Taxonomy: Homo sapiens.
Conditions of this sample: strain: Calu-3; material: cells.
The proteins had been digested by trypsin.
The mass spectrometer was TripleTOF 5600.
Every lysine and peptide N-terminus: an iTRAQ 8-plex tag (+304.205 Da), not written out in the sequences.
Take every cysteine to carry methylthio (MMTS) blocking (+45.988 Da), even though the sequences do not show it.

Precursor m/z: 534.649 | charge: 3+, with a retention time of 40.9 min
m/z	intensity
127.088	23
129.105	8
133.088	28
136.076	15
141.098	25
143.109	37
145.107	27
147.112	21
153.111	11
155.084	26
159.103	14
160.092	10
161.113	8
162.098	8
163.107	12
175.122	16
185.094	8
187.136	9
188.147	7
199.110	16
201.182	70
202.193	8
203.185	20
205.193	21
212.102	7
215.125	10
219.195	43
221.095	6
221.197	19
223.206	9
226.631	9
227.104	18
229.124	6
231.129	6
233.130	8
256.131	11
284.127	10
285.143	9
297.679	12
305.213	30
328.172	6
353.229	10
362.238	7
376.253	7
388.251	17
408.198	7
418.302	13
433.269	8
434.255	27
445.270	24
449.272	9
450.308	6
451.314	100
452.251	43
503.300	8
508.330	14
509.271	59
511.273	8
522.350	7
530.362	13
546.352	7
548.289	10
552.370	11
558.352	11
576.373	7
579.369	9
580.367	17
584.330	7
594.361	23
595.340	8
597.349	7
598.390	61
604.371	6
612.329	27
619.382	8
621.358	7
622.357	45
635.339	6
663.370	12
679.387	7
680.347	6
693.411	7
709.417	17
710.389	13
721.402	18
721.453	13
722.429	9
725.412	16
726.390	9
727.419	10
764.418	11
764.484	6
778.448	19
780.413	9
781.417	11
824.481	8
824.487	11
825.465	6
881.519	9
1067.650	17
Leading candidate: M[+15.9949]GIVGPEFK - 90%
Mods: oxidation on M1 | Calculated monoisotopic mass: 1600.9108 Da | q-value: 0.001 | Observed mass: 1600.925 Da
Peaks accounted for: 451.31 -> y1+, 598.39 -> y2+, 509.27 -> b2+, 622.36 -> b3+, 452.25 -> b1+, 305.21 -> tag ion, 445.27 -> b2-CH4SO+, 594.36 -> a3+, 778.45 -> b5+, 709.42 -> y3-H2O+, 284.13 -> internal GPE, 881.52 -> y5+, 824.48 -> y4+